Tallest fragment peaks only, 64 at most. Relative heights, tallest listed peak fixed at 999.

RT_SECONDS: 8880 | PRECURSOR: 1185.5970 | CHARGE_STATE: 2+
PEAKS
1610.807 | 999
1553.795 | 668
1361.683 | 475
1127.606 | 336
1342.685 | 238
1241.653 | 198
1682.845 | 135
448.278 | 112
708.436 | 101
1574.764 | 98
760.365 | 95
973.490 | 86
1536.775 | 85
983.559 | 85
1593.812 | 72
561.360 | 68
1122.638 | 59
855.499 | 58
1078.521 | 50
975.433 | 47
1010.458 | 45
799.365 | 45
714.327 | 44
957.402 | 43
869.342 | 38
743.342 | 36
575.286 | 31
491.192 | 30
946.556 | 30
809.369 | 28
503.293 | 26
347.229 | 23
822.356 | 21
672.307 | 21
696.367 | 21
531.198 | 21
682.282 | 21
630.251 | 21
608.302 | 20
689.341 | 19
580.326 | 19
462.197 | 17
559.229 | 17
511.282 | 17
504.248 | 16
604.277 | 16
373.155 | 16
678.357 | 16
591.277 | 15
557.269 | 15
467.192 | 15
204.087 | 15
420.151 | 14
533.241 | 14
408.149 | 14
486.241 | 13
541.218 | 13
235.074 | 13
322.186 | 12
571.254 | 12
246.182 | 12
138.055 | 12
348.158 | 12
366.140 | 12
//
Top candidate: GVISM(+15.99)ANAGPNTNGSQFFITTVK (almost certain, 99%)
Mods: oxidation on M5
Precursor mass error: +4.6 ppm
Observed mass: 2369.179 Da
Order taken from the database: G1-M5, N7-A8, P10-N11, G14-S15, V22-K23
Marked peaks: 235.07 -> internal-SM(+15.99), 246.18 -> y2, 347.23 -> y3, 348.16 -> internal-ISM(+15.99), 420.15 -> internal-SM(+15.99)AN, 448.28 -> y4, 486.24 -> b5-H2O, 504.25 -> b5, 557.27 -> b6-H2O, 561.36 -> y5, 575.29 -> b6, 672.31 -> b7-NH3, 696.37 -> b8-CH4SO, 708.44 -> y6, 743.34 -> b8-NH3, 760.37 -> b8, 855.50 -> y7, 983.56 -> y8, 1127.61 -> y10, 1241.65 -> y11, 1342.69 -> y12, 1536.78 -> y14-NH3, 1553.80 -> y14, 1593.81 -> y15-NH3, 1610.81 -> y15

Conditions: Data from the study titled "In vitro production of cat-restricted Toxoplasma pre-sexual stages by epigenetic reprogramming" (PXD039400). Species listed for the study: Homo sapiens and Toxoplasma gondii RH. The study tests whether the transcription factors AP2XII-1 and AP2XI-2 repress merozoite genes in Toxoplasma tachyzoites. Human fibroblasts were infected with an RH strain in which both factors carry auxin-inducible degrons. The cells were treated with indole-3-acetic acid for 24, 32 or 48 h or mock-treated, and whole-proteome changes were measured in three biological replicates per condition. Conditions of this sample: strain: RH AP2XII-1 mAID / AP2XI-2 mAID; material: infected human foreskin fibroblast cells; genotype: AP2XII-1 and AP2XI-2 conditional double knockdown (auxin-inducible degron); treatment: indole-3-acetic acid (AP2 depletion); time: 48 h; medium: DMEM with 10% fetal bovine serum. Digestion protease: trypsin. Acquisition was done on Q Exactive HF.